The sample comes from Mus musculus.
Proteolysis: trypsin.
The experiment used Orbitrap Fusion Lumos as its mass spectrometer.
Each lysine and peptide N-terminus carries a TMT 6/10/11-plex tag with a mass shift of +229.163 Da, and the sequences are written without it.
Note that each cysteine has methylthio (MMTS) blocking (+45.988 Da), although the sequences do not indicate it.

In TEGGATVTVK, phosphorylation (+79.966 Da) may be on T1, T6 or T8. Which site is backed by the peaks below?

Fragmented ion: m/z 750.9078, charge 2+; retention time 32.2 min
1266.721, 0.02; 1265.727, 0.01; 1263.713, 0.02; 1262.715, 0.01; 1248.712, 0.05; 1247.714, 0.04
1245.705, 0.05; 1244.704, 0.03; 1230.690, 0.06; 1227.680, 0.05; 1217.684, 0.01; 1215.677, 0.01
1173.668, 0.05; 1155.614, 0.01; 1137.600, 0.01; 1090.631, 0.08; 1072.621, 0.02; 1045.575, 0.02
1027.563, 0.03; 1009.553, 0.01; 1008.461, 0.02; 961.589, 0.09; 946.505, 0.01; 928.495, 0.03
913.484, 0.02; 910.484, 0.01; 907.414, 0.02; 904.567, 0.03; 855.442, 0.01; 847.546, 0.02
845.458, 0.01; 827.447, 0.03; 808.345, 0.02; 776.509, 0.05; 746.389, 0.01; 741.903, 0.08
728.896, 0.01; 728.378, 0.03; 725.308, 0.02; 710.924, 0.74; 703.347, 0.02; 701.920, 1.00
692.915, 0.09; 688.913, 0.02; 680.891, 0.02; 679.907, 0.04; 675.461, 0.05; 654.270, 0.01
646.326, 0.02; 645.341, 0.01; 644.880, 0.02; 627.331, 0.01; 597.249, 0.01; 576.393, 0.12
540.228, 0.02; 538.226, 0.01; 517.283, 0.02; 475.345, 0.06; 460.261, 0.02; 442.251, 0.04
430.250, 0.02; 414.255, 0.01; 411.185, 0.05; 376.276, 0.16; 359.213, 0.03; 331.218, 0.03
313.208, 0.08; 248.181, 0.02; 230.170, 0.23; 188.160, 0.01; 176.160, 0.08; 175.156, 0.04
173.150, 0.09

Answer: T1 (T(+79.97)EGGATVTVK). It is T1, and not T6, that fits y5 at 776.509, y8 at 961.589 and y9 at 1090.631. Modification at T1 explains y3 at 576.393, y8 at 961.589 and y9 at 1090.631; modification at T8 does not.

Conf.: 0.99
Assignments: 701.92 -> precursor-H3PO4^2+ | 230.17 -> whole tag | 376.28 -> y1 | 576.39 -> y3 | 961.59 -> y8 | 1090.63 -> y9 | 741.90 -> precursor-H2O^2+ | 475.35 -> y2 | 776.51 -> y5 | 675.46 -> y4 | 411.19 -> b1 | 442.25 -> b2-H3PO4 | 928.50 -> b8-H3PO4 | 1027.56 -> b9-H3PO4 | 827.45 -> b7-H3PO4 | 728.38 -> b6-H3PO4 | 904.57 -> y7 | 1072.62 -> y9-H2O | 540.23 -> b2 | 847.55 -> y6 | 725.31 -> b5 | 907.41 -> b7-H2O | 1008.46 -> b8-H2O | 808.35 -> b6-H2O | 627.33 -> b5-H3PO4 | 654.27 -> b4 | 597.25 -> b3